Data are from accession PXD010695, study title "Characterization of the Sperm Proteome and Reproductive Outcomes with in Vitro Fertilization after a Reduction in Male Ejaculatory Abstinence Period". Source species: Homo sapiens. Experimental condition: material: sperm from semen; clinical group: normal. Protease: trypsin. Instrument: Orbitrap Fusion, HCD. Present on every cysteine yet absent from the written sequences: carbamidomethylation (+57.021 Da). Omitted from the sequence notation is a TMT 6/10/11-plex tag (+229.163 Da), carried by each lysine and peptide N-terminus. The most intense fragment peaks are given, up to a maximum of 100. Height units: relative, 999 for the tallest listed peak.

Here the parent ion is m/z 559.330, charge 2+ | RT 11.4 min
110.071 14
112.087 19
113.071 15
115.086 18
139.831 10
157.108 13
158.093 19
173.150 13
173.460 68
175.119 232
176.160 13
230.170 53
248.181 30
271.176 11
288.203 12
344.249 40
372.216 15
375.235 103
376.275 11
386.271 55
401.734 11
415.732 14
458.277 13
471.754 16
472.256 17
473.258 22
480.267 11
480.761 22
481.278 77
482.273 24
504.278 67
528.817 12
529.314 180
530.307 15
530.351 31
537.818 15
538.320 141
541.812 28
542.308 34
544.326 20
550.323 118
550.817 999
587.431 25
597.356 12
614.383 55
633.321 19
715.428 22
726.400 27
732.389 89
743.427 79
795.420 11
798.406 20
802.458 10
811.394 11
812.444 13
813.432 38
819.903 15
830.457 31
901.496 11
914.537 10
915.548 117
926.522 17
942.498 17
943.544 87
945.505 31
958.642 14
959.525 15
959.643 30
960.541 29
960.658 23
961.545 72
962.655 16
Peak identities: 550.82 p-NH3++; 175.12 y1; 550.32 p-H2O++; 915.55 a6; 375.24 y3; 732.39 y6; 943.54 b6; 743.43 b4; 504.28 y4; 386.27 b1; 614.38 b3; 230.17 whole tag; 813.43 b5-NH3; 830.46 b5; 726.40 b4-NH3; 715.43 a4; 633.32 y5; 112.09 immonium R-NH3; 158.09 y1-NH3; 926.52 b6-NH3; 372.22 b4++; 415.73 b5++; 157.11 y1-H2O; 812.44 b5-H2O; 288.20 y2; 597.36 b3-NH3; 271.18 y2-NH3; 802.46 a5
First choice: RVEESLR [0.99]
Modified residues: only the fixed ones
Theoretical neutral mass: 1116.6454 Da
Bonds covered: 6 of 6
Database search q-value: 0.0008
Order not fixed by the main ion series: none